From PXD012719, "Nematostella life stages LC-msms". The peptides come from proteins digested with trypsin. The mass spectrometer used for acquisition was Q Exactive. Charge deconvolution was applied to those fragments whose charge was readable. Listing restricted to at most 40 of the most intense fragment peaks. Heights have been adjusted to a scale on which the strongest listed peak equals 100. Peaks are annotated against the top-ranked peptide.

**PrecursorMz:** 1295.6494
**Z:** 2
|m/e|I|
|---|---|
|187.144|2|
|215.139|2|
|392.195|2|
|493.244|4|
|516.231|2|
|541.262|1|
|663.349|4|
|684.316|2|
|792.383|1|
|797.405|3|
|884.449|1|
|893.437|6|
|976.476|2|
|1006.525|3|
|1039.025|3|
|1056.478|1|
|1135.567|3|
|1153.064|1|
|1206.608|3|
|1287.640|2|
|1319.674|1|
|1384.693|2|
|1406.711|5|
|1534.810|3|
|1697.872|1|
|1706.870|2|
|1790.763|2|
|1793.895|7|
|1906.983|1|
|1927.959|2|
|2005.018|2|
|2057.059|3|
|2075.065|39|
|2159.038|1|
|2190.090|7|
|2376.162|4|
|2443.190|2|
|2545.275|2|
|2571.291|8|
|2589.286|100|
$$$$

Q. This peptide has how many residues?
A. 25 amino acid residues.

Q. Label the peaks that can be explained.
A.
| m/z | ion |
|---|---|
| 392.195 | y3+ |
| 493.244 | y4+ |
| 663.349 | y6+ |
| 792.383 | y7+ |
| 893.437 | y8+ |
| 1006.525 | y9+ |
| 1135.567 | y10+ |
| 1206.608 | y11+ |
| 1319.674 | y12+ |
| 1406.711 | y13+ |
| 1534.810 | y14+ |
| 1706.870 | y16+ |
| 1793.895 | y17+ |
| 1906.983 | y18+ |
| 2075.065 | y20+ |
| 2190.090 | y21+ |
| 1153.064 | y22++ |
| 2376.162 | y23+ |
| 215.139 | b2+ |
| 516.231 | b5+ |
| 684.316 | b7+ |
| 797.405 | b8+ |
| 884.449 | b9+ |
| 1056.478 | b11+ |
| 1384.693 | b14+ |
| 1697.872 | b17+ |
| 1927.959 | b19+ |
| 2057.059 | y20-H2O+ |
| 187.144 | a2+ |
| 541.262 | int PALSGD |

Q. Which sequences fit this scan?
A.
#1 TLADDPALSGDKSLAEITEGLTNMK 99%

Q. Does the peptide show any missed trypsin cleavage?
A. Cleavage did not occur after K12; the total is 1.

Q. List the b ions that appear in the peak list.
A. b2, b5, b7, b8, b9, b11, b14, b17 and b19.

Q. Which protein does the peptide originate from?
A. Uncharacterized protein (NEMVEDRAFT_v1g245886, A7SKK5), residues 286 to 310.

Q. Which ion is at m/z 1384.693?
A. The m/z 1384.693 peak is b14+, meaning the first 14 residues (TLADDPALSGDKSL), charge 1+.